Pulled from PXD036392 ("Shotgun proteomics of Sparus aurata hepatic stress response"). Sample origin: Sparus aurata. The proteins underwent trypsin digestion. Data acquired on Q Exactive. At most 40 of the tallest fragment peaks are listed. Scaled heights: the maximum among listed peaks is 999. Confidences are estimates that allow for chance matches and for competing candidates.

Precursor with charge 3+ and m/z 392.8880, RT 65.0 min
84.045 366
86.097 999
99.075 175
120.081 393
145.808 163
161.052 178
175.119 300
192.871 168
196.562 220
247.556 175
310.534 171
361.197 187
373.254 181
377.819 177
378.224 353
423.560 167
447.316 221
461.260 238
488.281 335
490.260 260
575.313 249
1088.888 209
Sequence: RGFQLSDVVR, 99%
Formula: C51H85N17O15
Calculated mass: 1175.6411 Da
Precursor mass error: +0.9 ppm
Explained intensity: 51%
Bonds covered: 5 of 9
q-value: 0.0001
Neutral mass: 1175.642 Da
Order not shown by the fragments: R1-F3, Q4-L5
Annotated peaks: 86.097 -> immonium L/I, 120.081 -> immonium F, 84.045 -> immonium Q-NH3, 488.281 -> y4, 175.119 -> y1, 575.313 -> y5, 361.197 -> b3, 373.254 -> y3